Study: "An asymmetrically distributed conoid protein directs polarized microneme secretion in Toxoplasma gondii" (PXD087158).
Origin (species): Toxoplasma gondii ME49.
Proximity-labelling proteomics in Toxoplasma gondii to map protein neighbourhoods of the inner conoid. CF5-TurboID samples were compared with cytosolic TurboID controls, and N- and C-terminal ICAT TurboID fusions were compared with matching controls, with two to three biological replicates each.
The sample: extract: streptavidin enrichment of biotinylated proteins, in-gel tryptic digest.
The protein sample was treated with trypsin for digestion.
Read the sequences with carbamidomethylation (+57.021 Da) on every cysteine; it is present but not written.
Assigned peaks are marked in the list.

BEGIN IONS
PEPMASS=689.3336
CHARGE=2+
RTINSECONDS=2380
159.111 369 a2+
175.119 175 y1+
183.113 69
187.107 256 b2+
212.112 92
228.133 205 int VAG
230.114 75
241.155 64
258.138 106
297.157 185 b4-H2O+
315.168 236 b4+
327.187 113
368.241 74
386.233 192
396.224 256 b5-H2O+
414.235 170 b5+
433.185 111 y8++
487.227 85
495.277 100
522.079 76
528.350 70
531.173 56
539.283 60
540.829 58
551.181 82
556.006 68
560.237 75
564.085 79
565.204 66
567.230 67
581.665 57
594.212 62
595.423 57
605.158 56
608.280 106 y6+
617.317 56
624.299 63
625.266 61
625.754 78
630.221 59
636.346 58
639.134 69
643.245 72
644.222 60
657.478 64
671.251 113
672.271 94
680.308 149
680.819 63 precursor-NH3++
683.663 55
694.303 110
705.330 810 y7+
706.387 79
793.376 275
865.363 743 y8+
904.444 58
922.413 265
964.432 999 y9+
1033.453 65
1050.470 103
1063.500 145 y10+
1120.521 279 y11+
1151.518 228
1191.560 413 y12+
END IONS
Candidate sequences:
- SVAGVVCPGGFGDR - 99%
Molecular formula: C58H92N18O19S
Mass error: +1.4 ppm
Matched intensity: 57%
Bond coverage: 8 of 13
Measured neutral mass: 1376.653 Da